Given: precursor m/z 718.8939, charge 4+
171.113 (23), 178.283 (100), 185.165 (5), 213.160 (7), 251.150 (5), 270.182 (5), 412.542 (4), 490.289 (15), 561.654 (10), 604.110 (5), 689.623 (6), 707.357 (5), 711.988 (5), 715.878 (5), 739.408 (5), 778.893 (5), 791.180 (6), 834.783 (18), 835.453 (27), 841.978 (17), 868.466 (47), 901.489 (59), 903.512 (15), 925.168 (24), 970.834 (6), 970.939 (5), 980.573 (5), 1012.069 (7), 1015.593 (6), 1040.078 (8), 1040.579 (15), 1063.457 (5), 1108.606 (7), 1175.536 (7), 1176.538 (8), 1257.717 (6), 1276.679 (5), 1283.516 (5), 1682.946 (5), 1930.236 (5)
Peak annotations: 1015.59 (y9) | 1257.72 (y11 +EL) | 1682.95 (y15) | 841.98 (y15^2) | 561.65 (y15^3) | 1040.08 (y19^2) | 1108.61 (y20^2 +H) | 739.41 (y20^3) | 834.78 (y23^3 +GQT) | 868.47 (y24^3 +T) | 901.49 (y25^3 +V) | 925.17 (y26^3 +A) | 171.11 (b2 +VA) | 270.18 (b3 +V) | 1040.58 (y19^2 M+1)
Interpretation: VAVTGQTHGPELPQSIELIGKETAIQR, probability 90%
PTMs: none
Chemical formula: C125H210N36O41
Calculated mass: 2871.5454 Da
Intensity explained: 48%
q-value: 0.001

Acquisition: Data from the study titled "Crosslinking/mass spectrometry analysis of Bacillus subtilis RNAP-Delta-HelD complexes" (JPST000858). Sample conditions: organism: Bacillus subtilis; material: purified RNA polymerase complex; genotype: RNAP from helD and rpoE (delta) deletion strain; treatment: delta added; extract: SEC-enriched crosslinked peptides; fraction: SEC fraction 5. The digesting enzyme was trypsin. Data acquired on Orbitrap Fusion Lumos.